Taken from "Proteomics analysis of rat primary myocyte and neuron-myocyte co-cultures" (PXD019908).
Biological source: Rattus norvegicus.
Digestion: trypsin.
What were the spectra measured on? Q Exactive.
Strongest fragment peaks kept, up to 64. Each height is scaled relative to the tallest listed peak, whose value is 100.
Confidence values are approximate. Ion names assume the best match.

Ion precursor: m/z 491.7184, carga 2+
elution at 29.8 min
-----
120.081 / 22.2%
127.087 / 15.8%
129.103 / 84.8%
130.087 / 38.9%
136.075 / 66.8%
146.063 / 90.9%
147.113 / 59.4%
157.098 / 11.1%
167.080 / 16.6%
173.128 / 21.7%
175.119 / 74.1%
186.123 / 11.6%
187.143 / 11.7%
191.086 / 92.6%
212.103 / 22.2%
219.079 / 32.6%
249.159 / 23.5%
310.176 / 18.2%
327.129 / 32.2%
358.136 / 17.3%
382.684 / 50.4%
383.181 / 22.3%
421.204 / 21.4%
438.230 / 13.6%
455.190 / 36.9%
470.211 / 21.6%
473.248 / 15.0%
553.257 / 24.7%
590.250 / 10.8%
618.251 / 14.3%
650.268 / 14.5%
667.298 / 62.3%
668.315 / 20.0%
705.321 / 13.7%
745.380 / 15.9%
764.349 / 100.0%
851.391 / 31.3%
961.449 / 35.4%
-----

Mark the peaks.
129.103: y(1)-H2O; 130.087: y(1)-NH3; 136.075: imm Y; 147.113: y(1); 191.086: a(2); 212.103: internal-PN; 219.079: b(2); 310.176: y(2); 327.129: internal-PND; 358.136: internal-NDQ; 382.684: y(6)^2; 421.204: y(3)-NH3; 438.230: y(3); 455.190: internal-PNDQ; 553.257: y(4); 618.251: internal-PNDQY; 650.268: y(5)-NH3; 667.298: y(5); 764.349: y(6); 851.391: y(7)

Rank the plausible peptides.
MSPNDQYK
ID confidence: 0.99
Other candidates: -

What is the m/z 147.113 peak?
The ion at m/z 147.113 is y(1), corresponding to the last residue (K), charge 1+.

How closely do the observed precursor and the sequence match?
Theoretical m/z = 491.7186, thus error = -0.3 ppm.

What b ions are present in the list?
b2.